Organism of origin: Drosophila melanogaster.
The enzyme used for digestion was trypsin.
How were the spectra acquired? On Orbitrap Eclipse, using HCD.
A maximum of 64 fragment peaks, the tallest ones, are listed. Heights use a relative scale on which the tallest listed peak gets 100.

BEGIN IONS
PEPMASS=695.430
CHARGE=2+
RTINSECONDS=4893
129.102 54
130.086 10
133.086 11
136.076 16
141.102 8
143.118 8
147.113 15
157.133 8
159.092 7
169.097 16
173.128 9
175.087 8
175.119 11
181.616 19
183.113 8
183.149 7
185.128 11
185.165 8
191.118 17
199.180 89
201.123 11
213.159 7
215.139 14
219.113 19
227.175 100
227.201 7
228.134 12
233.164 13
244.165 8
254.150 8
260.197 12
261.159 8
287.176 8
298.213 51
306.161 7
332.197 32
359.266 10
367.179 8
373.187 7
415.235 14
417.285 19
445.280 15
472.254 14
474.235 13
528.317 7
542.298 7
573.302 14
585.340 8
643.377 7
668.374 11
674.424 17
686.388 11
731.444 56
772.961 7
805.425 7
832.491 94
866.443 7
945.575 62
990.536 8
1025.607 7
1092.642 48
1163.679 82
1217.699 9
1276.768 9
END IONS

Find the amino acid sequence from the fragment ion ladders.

Precursor neutral mass is 1388.845 Da (m/z 695.430, charge state 2+).

y-ion series, C-terminus onward, starting at 19.018 (water plus a proton):
y1 147.113: +128.095 = K
y2 260.197: +113.084 = L/I
y3 359.266: +99.069 = V
y(n) 674.424: +315.158 = residues left unassigned
y(n) 731.444: +57.020 = G
y(n) 832.491: +101.047 = T
y(n) 945.575: +113.084 = L/I
y(n) 1092.642: +147.067 = F
y(n) 1163.679: +71.037 = A
y(n) 1276.768: +113.089 = L/I
Last y ion to whole peptide (MH+): 113.08 = L/I

b series from the N-terminal end, starting value H+ (1.007):
b2 227.175: +226.168 = a gap consistent with L/I + L/I
b3 298.213: +71.038 = A
b4 445.280: +147.067 = F

What the steps support is LLAFLTG<gap 315.158>VLK; they leave the rest open. L stands for leucine or isoleucine, which have the same mass.

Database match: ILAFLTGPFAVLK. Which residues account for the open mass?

Gap 315.158 -> PFA (315.158)
Total: 1388.843 Da calculated, 1388.845 Da from the precursor.

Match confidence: 0.99
Annotation: 129.102 -> y1-H2O; 130.086 -> y1-NH3; 147.113 -> y1; 157.133 -> int LA-CO; 185.128 -> int LA; 185.165 -> int VL-CO; 191.118 -> int AF-CO; 199.180 -> a2; 213.159 -> int VL; 215.139 -> int LT; 219.113 -> int AF; 227.175 -> b2; 233.164 -> int FL-CO; 260.197 -> y2; 261.159 -> int FL; 298.213 -> b3; 332.197 -> int LAF; 359.266 -> y3; 373.187 -> int GPFA; 415.235 -> int PFAV; 417.285 -> a4; 445.280 -> b4; 528.317 -> int PFAVL; 674.424 -> y6; 731.444 -> y7; 832.491 -> y8; 945.575 -> y9; 1092.642 -> y10; 1163.679 -> y11; 1276.768 -> y12